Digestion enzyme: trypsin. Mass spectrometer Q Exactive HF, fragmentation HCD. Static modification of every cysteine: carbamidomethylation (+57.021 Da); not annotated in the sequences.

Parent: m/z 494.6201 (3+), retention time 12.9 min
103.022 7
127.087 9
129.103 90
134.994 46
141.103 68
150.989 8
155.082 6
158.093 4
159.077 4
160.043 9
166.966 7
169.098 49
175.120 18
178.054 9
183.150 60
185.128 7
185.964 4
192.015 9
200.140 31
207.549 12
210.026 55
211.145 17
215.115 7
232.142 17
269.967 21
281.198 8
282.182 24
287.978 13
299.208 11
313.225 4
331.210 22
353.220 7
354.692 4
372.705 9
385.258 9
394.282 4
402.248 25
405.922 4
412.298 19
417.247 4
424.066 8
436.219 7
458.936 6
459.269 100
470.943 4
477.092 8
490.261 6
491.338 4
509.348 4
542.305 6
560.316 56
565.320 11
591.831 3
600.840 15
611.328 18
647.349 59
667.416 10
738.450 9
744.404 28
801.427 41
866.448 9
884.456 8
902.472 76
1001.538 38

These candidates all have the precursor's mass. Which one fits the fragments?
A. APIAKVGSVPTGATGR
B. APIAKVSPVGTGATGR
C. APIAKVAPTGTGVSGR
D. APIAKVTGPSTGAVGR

Answer: D
The matched b and y ions number 9 for A, 10 for B, 9 for C and 18 for D.

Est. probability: 99%
Fragment annotation: 459.269 is y5; 902.472 is y10; 141.103 is a2; 183.150 is int PI-CO; 647.349 is y7; 560.316 is y6; 169.098 is b2; 801.427 is y9; 1001.538 is y11; 200.140 is int AK; 744.404 is y8; 402.248 is y4; 282.182 is b3; 331.210 is y3; 175.120 is y1; 211.145 is int PI; 232.142 is y2; 600.840 is y13^2; 565.320 is y12^2; 299.208 is int AKV; 738.450 is b8; 127.087 is int GP-CO; 372.705 is y8^2; 884.456 is y10-H2O; 353.220 is b4; 215.115 is y2-NH3; 185.128 is int IA; 542.305 is y6-H2O; 155.082 is int GP; 158.093 is y1-NH3; 470.943 is y15^3; 159.077 is int TG; 313.225 is int IAK; 509.348 is int PIAKV; 591.831 is y13-H2O^2